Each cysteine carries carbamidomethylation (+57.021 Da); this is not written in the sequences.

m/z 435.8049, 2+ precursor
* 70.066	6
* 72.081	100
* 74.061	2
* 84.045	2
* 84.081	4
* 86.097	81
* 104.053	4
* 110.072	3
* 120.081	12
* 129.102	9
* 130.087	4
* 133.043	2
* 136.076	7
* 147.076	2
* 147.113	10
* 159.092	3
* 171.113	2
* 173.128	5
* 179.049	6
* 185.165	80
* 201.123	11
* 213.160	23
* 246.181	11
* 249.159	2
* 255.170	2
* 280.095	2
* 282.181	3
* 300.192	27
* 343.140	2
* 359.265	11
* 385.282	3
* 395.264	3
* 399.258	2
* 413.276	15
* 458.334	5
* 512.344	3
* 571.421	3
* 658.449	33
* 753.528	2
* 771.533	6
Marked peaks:
ion	m/z
y1	147.113
y2	246.181
y3	359.265
y4	458.334
y5	571.421
y6	658.449
y7	771.533
b2	213.160
b3	300.192
b4	413.276
b5	512.344
y1-H2O	129.102
y1-NH3	130.087
y7-H2O	753.528
b3-H2O	282.181
b4-H2O	395.264
a2	185.165
a4	385.282
LS-CO internal	173.128
LS internal	201.123
imm V	72.081
imm K-NH3	84.081
imm L/I	86.097
Match: VLSLVIVK - 0.99
Mods: none
Molecular formula: C42H79N9O10
Protein's organism: Nematostella vectensis
Termini: one end was not made by the enzyme
Order not shown by the fragments: none

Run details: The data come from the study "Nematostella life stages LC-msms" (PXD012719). Organism of origin: Nematostella vectensis. The digesting enzyme was trypsin. Analysis was carried out on Q Exactive. Multiply charged fragments may be listed at their singly charged m/z, since the data were charge-deconvoluted.